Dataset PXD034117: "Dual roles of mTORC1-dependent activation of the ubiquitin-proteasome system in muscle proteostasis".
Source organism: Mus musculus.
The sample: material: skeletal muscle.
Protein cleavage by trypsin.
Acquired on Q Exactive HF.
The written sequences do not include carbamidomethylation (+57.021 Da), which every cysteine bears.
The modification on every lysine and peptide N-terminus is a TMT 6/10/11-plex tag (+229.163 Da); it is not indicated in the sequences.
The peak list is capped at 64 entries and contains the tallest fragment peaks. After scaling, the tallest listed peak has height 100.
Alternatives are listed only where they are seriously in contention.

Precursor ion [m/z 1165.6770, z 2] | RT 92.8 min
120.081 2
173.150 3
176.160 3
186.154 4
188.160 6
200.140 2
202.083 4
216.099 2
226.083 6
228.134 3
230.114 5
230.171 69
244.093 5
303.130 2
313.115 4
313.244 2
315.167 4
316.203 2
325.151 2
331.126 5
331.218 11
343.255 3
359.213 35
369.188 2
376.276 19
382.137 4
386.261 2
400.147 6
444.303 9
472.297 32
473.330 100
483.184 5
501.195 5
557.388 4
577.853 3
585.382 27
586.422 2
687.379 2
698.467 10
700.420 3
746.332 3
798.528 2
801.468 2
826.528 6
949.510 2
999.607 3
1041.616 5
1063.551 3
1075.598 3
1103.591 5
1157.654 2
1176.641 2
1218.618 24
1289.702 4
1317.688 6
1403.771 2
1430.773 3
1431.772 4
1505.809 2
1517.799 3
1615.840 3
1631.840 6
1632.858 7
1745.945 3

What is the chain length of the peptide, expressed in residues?
Residues: 18.

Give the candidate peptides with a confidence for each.
ELLLQTNLINYVTSIRPN, probability 99%

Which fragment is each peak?
230.11 is y2, 230.17 is tag ion, 331.22 is a1, 359.21 is b1, 369.19 is y3-NH3, 444.30 is a2, 472.30 is b2, 557.39 is a3, 585.38 is b3, 687.38 is y6, 698.47 is b4, 798.53 is a5, 826.53 is b5, 949.51 is y8, 1041.62 is b7, 1063.55 is y9, 1176.64 is y10, 1403.77 is y12, 1615.84 is y14-NH3, 1632.86 is y14, 1745.95 is y15